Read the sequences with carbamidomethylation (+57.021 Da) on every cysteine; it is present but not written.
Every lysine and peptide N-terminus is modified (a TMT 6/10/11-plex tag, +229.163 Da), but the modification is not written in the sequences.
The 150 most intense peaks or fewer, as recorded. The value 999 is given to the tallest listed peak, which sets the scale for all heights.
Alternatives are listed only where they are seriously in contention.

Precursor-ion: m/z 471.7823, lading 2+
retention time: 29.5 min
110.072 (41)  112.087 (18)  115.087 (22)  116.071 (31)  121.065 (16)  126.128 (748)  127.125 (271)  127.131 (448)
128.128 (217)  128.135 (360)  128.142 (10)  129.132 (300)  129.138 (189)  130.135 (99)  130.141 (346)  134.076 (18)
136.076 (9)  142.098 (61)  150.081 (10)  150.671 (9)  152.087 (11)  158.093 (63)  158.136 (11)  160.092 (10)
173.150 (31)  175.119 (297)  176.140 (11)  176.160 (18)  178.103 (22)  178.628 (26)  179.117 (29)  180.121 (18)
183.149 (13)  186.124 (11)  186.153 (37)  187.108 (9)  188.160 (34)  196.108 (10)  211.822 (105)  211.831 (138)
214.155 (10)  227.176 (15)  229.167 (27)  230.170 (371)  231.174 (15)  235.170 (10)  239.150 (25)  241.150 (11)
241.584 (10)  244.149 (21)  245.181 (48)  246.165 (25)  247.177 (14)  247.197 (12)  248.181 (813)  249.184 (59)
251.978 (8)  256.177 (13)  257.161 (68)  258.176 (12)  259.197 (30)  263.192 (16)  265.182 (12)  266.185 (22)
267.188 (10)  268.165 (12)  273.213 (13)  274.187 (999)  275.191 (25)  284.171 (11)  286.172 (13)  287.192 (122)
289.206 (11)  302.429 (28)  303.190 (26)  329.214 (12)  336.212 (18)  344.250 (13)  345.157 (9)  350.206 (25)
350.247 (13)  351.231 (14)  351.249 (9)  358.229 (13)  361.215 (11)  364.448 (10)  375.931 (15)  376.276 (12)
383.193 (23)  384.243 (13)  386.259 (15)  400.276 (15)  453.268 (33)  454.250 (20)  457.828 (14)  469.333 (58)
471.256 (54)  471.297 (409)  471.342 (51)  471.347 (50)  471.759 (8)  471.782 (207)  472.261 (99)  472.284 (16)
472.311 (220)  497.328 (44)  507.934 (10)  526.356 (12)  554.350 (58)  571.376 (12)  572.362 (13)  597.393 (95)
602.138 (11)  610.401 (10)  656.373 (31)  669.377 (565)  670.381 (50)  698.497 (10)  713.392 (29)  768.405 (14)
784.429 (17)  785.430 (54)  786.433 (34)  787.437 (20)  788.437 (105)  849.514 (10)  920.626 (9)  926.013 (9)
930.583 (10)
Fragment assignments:
* 175.119 = y1 +R
* 274.187 = y2 +V
* 656.373 = y6
* 287.192 = b1 +G
* 384.243 = b2 +P
* 497.328 = b3 +L
* 554.350 = b4 +G
* 669.377 = b5 +D
* 158.093 = y1-NH3
* 256.177 = y2-H2O
* 257.161 = y2-NH3
* 259.197 = a1
* 469.333 = a3
* 526.356 = a4
* 471.782 = prec 2+
* 268.165 = internal PLG
* 383.193 = internal PLGD
* 112.087 = imm(R-NH3)
* 230.170 = tag ion
* 126.128 = reporter ion
* 127.125 = reporter ion
* 127.131 = reporter ion
* 128.128 = reporter ion
* 128.135 = reporter ion
* 128.142 = reporter ion
* 129.132 = reporter ion
* 129.138 = reporter ion
* 130.135 = reporter ion
* 130.141 = reporter ion
* 231.174 = tag ion M+1
* 275.191 = y2 M+1
* 472.284 = prec 2+ M+1
* 670.381 = b5 M+1
Leading candidate: GPLGDVR
Conf.: 99%
Calculated monoisotopic mass: 941.5497 Da | Precursor error: +0.3 ppm | Explained intensity: 62% | Protein: Photosystem II protein PsbQ (Synpcc7942_1678, Q31ML1) | Protein positions: 108-114 | Protein's organism: Synechococcus elongatus | Stretches of unproven order: none

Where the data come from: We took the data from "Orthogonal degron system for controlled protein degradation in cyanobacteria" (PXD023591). Organism: Synechococcus elongatus PCC 7942 = FACHB-805. Recorded for this sample: strain: PCC 7942; method: TMT labelling, nanoLC-MS/MS Q Exactive HF-X, HCD DDA; mixed conditions: uninduced, 2 h induced, 4 h induced degron system (3 replicates each). Enzymatic digestion was performed using trypsin.